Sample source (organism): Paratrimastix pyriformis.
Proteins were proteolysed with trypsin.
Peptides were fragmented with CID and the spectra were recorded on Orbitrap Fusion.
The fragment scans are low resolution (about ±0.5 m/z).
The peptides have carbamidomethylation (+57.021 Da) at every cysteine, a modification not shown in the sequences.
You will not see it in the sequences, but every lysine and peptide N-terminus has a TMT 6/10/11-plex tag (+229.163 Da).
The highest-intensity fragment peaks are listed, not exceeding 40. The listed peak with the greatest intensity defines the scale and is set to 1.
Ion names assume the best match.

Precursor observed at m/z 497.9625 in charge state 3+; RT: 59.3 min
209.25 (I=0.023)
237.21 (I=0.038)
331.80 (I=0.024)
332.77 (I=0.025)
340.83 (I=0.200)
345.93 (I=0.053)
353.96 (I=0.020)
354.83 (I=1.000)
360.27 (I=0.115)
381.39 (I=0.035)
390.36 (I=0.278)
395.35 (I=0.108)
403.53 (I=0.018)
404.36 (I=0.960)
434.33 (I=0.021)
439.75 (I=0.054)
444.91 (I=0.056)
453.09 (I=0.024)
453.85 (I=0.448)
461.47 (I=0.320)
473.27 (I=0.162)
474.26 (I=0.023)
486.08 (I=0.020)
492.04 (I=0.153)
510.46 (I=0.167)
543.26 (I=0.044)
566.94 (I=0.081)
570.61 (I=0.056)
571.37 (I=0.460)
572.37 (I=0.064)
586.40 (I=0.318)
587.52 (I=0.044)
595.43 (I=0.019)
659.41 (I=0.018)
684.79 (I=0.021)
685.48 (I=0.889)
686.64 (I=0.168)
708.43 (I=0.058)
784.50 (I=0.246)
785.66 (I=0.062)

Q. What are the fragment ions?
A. 360.27 y3 +GQR, 473.27 y4 +I, 237.21 y4^2, 586.40 y5 +I, 685.48 y6 +V, 784.50 y7 +V, 461.47 y8^2 +H, 434.33 b2 +FG, 571.37 b3 +H, 708.43 b4 +H, 354.83 b4^2, 404.36 b5^2 +V, 453.85 b6^2 +V, 510.46 b7^2 +I, 340.83 b7^3, 566.94 b8^2 +I, 395.35 b5-H2O^2, 444.91 b6-H2O^2, 543.26 a3, 492.04 parent-H2O^3, 474.26 y4+i, 572.37 b3+i, 587.52 y5+i, 686.64 y6+i, 785.66 y7+i

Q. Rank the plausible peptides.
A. {"FGHHVVIIGQR": "confident, 99%"}

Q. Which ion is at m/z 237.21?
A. The m/z 237.21 peak is y4^2, meaning the last 4 residues (IGQR), charge 2+.

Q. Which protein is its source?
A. 40S ribosomal protein S7 (PAPYR_4824, A0ABQ8UJ93), residues 88 to 98.